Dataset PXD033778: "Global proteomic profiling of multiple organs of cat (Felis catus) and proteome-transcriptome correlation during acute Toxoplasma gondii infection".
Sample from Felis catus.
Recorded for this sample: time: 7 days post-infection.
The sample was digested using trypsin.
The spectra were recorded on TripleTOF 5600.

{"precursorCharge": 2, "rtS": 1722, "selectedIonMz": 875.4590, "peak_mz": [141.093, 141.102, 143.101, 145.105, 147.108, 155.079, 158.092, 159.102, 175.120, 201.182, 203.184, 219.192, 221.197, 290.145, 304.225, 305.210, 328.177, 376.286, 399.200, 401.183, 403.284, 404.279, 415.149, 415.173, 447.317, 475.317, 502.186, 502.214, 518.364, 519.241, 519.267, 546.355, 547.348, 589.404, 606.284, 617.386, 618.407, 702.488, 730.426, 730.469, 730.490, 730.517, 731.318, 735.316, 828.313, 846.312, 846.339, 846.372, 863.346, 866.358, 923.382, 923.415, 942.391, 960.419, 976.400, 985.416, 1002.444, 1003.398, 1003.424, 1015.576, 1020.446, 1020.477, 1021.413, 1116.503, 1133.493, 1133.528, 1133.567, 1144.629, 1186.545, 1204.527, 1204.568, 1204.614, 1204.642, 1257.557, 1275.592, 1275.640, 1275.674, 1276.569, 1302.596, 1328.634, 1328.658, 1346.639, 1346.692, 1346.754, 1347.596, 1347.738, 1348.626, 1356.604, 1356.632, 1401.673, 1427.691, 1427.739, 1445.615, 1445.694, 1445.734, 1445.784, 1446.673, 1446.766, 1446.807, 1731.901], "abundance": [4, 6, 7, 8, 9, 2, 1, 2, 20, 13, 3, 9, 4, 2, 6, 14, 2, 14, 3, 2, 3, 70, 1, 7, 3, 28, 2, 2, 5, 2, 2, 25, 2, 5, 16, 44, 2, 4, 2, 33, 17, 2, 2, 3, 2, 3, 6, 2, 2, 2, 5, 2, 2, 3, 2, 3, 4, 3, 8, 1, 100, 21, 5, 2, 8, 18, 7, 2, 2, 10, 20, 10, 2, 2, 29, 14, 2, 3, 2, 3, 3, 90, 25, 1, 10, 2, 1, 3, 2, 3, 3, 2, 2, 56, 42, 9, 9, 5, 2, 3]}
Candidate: [iTRAQ8plex]-VAAALPGMESTQDR
Conf.: secure, 99%
Mods: an iTRAQ 8-plex tag on the N-terminus
Molecular formula: C66[13C]7H124N21[15N]O25S
Mass error: +0.0 ppm
Bond coverage: 11 of 13
From protein: RAB6A, member RAS oncogene family (RAB6A, A0ABI7YVD7)
Protein positions: 170-183
Species: Felis catus
Measured neutral mass: 1748.903 Da
Residues the ladder does not order: S10-Q12
What each peak is:
175.120  y1 +R
290.145  y2 +D
606.284  y5 +STQ
735.316  y6 +E
866.358  y7 +M
923.382  y8 +G
1020.446  y9 +P
1133.528  y10 +L
1204.568  y11 +A
1275.592  y12 +A
1346.639  y13 +A
404.279  b1 +[iTRAQ8plex]-V
475.317  b2 +A
546.355  b3 +A
617.386  b4 +A
730.469  b5 +L
1015.576  b8 +PGM
1144.629  b9 +E
158.092  y1-17
401.183  y3-17
1002.444  y9-18
1003.424  y9-17
502.214  y9-17^2
1116.503  y10-17
1186.545  y11-18
1328.634  y13-18
376.286  a1
447.317  a2
518.364  a3
155.079  int PG
305.210  whole tag